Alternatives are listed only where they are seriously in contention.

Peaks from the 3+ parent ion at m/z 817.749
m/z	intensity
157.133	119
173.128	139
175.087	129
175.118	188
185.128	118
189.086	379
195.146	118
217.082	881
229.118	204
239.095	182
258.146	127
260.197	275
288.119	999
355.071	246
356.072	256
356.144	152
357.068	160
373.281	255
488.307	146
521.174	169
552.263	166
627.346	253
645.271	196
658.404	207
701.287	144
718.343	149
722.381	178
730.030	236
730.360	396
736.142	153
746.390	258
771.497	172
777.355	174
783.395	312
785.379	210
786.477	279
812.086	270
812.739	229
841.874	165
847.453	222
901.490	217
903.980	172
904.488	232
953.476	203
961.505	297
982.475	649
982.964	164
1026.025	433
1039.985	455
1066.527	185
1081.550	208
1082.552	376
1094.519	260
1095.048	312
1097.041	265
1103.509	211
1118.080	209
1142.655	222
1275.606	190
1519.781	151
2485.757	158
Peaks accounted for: 260.197 = y2+ +IK, 373.281 = y3+ +I, 488.307 = y4+ +D, 658.404 = y6+ +GI, 771.497 = y7+ +L, 1142.655 = y10+ +DQQ, 783.395 = y14++, 847.453 = y15++ +K, 903.980 = y16++ +L, 961.505 = y17++ +D, 1026.025 = y18++ +E, 1082.552 = y19++ +L, 1118.080 = y20++ +A, 217.082 = b2+ +SE, 288.119 = b3+ +A, 645.271 = b6+ +LED, 982.475 = b18++, 1039.985 = b19++ +D, 189.086 = a2+, 812.086 = precursor-NH3+++, 157.133 = internal-AL-CO, 185.128 = internal-AL, 229.118 = internal-DL, 904.488 = y16++ 13C
Possible sequences:
  SEALEDLKGDNHDQQLGIDIIK 99%
Modifications: none; Theoretical neutral mass: 2450.2289 Da; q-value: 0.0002; Protein match: Chaperonin GroEL (groEL, O67943); Observed mass: 2450.225 Da; Specificity: one end was not made by the enzyme; Order not fixed by the main ion series: S1-E2, G9-H12, D13-Q15, G17-I18, I21-K22

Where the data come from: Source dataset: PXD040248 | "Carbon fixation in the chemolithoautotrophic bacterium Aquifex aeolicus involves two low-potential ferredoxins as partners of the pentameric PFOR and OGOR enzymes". The biological material was derived from Aquifex aeolicus. The sample: strain: VF5; material: cells; medium: SME mineral medium with thiosulfate under H2/CO2; time: late exponential phase; extract: total protein extract (5% SDS), S-Trap digestion. Protease for the digest: trypsin. The mass spectrometer used was Q Exactive, with HCD as the fragmentation method.